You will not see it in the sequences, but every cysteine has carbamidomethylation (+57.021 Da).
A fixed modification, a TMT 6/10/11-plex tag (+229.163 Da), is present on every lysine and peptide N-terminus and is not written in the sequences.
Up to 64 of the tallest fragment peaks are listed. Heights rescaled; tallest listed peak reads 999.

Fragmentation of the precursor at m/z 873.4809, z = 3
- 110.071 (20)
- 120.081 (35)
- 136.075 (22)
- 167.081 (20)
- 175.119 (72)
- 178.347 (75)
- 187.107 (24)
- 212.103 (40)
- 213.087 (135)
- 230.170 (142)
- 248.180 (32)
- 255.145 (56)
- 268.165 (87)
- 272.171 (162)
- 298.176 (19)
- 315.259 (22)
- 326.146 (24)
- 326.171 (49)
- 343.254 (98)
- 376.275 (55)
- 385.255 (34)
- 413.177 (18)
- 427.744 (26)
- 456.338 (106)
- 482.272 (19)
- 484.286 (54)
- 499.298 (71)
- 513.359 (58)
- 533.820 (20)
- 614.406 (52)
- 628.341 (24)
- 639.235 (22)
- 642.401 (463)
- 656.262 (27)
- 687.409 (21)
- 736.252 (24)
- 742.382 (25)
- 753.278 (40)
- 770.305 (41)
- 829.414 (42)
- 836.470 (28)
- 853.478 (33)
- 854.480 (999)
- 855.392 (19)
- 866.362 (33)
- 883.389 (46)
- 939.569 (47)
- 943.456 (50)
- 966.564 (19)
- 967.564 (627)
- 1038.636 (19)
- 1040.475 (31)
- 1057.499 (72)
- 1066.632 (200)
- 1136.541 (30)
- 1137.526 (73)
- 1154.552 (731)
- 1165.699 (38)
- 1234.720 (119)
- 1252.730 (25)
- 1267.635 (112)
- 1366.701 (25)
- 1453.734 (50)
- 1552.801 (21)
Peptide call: LIGEPDLVVSVIPNNSNENIPR (confidence 99%)
Modifications: only the fixed ones
Formula: C112[13C]4H193N30[15N]O37
Monoisotopic mass: 2617.4278 Da
Precursor error: -2.7 ppm
Explained intensity: 87%
Bond coverage: 20 of 21
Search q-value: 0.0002
Source protein: RecQ-mediated genome instability protein 1 (RMI1, Q9H9A7)
Location: 210-231
Protein's organism: Homo sapiens
Observed mass: 2617.421 Da
Identified fragments:
- 110.071 (20) [n/a]
- 120.081 (35) [n/a]
- 136.075 (22) [n/a]
- 167.081 (20) [n/a]
- 175.119 (72) [y1]
- 178.347 (75) [n/a]
- 187.107 (24) [VS internal]
- 212.103 (40) [PN internal]
- 213.087 (135) [PD internal]
- 230.170 (142) [tag ion]
- 248.180 (32) [n/a]
- 255.145 (56) [y2-NH3]
- 268.165 (87) [n/a]
- 272.171 (162) [y2]
- 298.176 (19) [n/a]
- 315.259 (22) [a1]
- 326.146 (24) [PNN internal]
- 326.171 (49) [PDL internal]
- 343.254 (98) [b1]
- 376.275 (55) [n/a]
- 385.255 (34) [y3]
- 413.177 (18) [PNNS internal]
- 427.744 (26) [n/a]
- 456.338 (106) [b2]
- 482.272 (19) [y4-NH3]
- 484.286 (54) [n/a]
- 499.298 (71) [y4]
- 513.359 (58) [b3]
- 533.820 (20) [n/a]
- 614.406 (52) [a4]
- 628.341 (24) [y5]
- 639.235 (22) [n/a]
- 642.401 (463) [b4]
- 656.262 (27) [PNNSNE internal]
- 687.409 (21) [n/a]
- 736.252 (24) [n/a]
- 742.382 (25) [y6]
- 753.278 (40) [n/a]
- 770.305 (41) [n/a]
- 829.414 (42) [y7]
- 836.470 (28) [b6-H2O]
- 853.478 (33) [n/a]
- 854.480 (999) [b6]
- 855.392 (19) [n/a]
- 866.362 (33) [n/a]
- 883.389 (46) [n/a]
- 939.569 (47) [a7]
- 943.456 (50) [y8]
- 966.564 (19) [n/a]
- 967.564 (627) [b7]
- 1038.636 (19) [a8]
- 1040.475 (31) [y9-NH3]
- 1057.499 (72) [y9]
- 1066.632 (200) [b8]
- 1136.541 (30) [y10-H2O]
- 1137.526 (73) [y10-NH3]
- 1154.552 (731) [y10]
- 1165.699 (38) [b9]
- 1234.720 (119) [b10-H2O]
- 1252.730 (25) [b10]
- 1267.635 (112) [y11]
- 1366.701 (25) [y12]
- 1453.734 (50) [y13]
- 1552.801 (21) [y14]

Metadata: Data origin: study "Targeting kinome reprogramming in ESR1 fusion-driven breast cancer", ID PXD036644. The study covers Homo sapiens and Mus musculus. Sample details: material: patient-derived xenograft tumor; clinical group: ER-positive breast cancer; fraction: 04. The protease used was trypsin. Instrument: LTQ Orbitrap (fragmentation by HCD).